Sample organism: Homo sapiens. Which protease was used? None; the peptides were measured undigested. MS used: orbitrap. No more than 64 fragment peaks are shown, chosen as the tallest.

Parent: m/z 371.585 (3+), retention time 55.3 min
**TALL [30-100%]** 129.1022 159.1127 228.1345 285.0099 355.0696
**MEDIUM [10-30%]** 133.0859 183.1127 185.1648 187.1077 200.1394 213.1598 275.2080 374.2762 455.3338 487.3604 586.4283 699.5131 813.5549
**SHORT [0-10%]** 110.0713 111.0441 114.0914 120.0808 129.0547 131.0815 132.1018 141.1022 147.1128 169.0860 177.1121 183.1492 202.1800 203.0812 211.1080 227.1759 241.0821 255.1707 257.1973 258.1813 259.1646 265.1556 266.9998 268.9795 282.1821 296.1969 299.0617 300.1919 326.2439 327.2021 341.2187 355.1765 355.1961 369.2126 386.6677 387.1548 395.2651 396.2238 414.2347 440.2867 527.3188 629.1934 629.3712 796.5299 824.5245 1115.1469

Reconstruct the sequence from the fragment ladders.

The neutral mass calculated from the precursor m/z 371.585 and charge 3+ is 1111.733 Da.

y series, C-terminal end first, starting from the mass of water plus a proton (19.018):
y1 147.1128: +128.0950 = K
y2 275.2080: +128.0952 = K
y3 374.2762: +99.0682 = V
y4 487.3604: +113.0842 = L/I
y5 586.4283: +99.0679 = V
y6 699.5131: +113.0848 = L/I
y7 813.5549: +114.0418 = N
From the final y ion to the whole peptide (MH+): 299.19 = an unresolved gap

b fragments, read from the N-terminus, starting with one proton (1.007):
b2 187.1077: +186.1004 = a gap, perhaps S + V
b3 300.1919: +113.0842 = L/I
b4 414.2347: +114.0428 = N
b5 527.3188: +113.0841 = L/I

What the steps support is [186.1004]LNLVLVKK; they leave the rest open. Mass does not tell L from I, so L stands for either.

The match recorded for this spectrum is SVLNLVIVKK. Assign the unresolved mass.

The gap of 186.1004 is SV, calculated 186.100.
Total: 1111.733 Da calculated, 1111.733 Da from the precursor.

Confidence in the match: 99%
Peak labels:
159.1127	a2
129.1022	y1-H2O
275.2080	y2
487.3604	y4
374.2762	y3
586.4283	y5
187.1077	b2
699.5131	y6
813.5549	y7
327.2021	int VLN
147.1128	y1
341.2187	int LNL
257.1973	y2-H2O
326.2439	int LVI
414.2347	b4
440.2867	int VLNL
258.1813	y2-NH3
282.1821	b3-H2O
527.3188	b5
396.2238	b4-H2O
796.5299	y7-NH3
300.1919	b3